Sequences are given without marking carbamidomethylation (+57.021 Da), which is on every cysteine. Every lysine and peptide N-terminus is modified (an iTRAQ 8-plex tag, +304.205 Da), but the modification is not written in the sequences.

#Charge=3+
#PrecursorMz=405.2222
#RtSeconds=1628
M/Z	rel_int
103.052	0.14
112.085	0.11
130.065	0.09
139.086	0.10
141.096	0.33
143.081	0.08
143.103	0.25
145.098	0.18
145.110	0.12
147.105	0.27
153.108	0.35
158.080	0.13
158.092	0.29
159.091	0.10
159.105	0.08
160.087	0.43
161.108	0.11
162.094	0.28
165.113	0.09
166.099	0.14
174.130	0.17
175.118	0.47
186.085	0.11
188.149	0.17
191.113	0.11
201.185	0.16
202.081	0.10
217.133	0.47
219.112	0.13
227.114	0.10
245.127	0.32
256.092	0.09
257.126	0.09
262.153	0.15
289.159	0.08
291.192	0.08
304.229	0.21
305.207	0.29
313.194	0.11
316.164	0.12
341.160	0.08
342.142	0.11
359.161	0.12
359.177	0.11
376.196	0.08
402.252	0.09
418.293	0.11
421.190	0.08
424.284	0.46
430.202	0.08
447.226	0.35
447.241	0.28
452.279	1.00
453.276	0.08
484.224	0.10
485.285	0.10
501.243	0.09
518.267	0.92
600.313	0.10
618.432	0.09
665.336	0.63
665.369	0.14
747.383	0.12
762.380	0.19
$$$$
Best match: FPFAANSR
Reliability: confident, 99%
Modifications: only the fixed ones | Molecular formula: C49[13C]7H84N15[15N]O14 | Error: -9.1 ppm | Share of listed intensity explained: 46% | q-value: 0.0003 | From protein: Dihydrolipoyl dehydrogenase, mitochondrial (Dld, O08749) | Taxon: Mus musculus | Order not shown by the fragments: none
What each peak is:
452.279: b1
518.267: y5
665.336: y6
175.118: y1
424.284: a1
447.226: y4
245.127: y2-NH3
158.092: y1-NH3
762.380: y7
262.153: y2
219.112: int. FA
316.164: int. PFA
359.161: y3-NH3
186.085: int. AN
112.085: imm R-NH3
202.081: int. NS
257.126: int. AAN
501.243: y5-NH3
143.081: int. AA
430.202: y4-NH3
376.196: y3

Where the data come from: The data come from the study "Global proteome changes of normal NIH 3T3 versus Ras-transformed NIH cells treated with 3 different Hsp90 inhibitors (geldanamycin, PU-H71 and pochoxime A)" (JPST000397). Organism: Mus musculus. Enzyme: trypsin. Instrument | TripleTOF 5600.